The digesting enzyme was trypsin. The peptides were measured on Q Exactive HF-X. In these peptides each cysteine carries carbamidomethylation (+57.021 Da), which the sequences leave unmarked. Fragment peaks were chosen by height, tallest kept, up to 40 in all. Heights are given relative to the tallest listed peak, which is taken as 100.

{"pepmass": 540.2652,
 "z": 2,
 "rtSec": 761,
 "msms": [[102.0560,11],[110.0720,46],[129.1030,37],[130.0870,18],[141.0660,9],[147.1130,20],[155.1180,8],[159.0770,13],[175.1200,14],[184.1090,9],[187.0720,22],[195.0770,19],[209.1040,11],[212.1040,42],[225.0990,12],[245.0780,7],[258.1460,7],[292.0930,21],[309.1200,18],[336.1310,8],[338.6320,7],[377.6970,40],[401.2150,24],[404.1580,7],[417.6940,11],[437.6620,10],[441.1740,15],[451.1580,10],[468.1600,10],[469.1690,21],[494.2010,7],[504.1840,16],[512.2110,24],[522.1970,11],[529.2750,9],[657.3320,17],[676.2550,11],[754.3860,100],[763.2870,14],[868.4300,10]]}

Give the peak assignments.
102.06 imm. E, 175.12 y1, 184.11 a2, 195.08 b2-NH3, 212.10 b2, 309.12 b3-NH3, 377.70 y7²⁺, 401.22 y3, 529.28 y4, 657.33 y6, 754.39 y7, 868.43 y8

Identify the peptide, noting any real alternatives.
NPNPGAQPER
Reliability: 0.99